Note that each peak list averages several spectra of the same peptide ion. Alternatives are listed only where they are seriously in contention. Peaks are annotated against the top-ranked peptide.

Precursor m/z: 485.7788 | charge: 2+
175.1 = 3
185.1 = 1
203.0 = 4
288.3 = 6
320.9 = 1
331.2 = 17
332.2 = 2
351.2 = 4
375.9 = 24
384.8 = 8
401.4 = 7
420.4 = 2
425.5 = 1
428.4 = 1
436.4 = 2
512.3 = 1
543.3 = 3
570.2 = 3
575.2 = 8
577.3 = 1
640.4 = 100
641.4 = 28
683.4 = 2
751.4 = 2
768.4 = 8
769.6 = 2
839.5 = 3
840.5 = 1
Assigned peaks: 203.0 (b2); 288.3 (y2); 331.2 (b3); 384.8 (y7 2+); 401.4 (y3); 543.3 (y5); 570.2 (b6); 640.4 (y6); 641.4 (y6 isotope); 683.4 (b7); 751.4 (y7-NH3); 839.5 (y8); 840.5 (y8 isotope)
Putative peptide: MAQPAAIIR
Conf.: very strong, 99%
Modified residues: none
Explained intensity: 75%
Bond coverage: 6 of 8
Protein match: Dihydroneopterin triphosphate 2'-epimerase (folX, P0AC19)
Order not shown by the fragments: I8-R9

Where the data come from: The biological source of the sample is Escherichia coli. The peptide ions were fragmented by CID. Expect fragment mass errors of up to 0.5 m/z.